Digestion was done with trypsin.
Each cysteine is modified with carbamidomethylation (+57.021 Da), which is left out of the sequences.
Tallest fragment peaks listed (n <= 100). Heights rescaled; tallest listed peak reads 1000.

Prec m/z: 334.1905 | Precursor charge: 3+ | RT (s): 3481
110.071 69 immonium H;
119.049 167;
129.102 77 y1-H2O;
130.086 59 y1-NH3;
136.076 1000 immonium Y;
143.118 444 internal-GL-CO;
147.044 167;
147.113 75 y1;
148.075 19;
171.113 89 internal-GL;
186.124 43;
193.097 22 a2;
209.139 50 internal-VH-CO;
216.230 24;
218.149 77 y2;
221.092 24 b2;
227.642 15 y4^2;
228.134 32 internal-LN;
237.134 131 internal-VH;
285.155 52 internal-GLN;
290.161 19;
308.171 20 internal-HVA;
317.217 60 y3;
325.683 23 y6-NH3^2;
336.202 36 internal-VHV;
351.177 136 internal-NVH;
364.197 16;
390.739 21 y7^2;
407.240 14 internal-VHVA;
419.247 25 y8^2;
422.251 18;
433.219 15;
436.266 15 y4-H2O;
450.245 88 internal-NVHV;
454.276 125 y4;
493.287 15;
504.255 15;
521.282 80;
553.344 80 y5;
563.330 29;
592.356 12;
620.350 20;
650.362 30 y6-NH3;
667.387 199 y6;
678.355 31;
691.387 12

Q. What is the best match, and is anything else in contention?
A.
#1 YGLNVHVAK, near certain

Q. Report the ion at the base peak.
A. m/z 136.076 is identified as immonium Y, representing the immonium ion of tyrosine.

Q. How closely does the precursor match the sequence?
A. Theoretical m/z = 334.1907, thus error = -0.5 ppm.

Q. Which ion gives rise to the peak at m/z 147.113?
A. Identity of m/z 147.113: y1 - the last residue (K), charge 1+.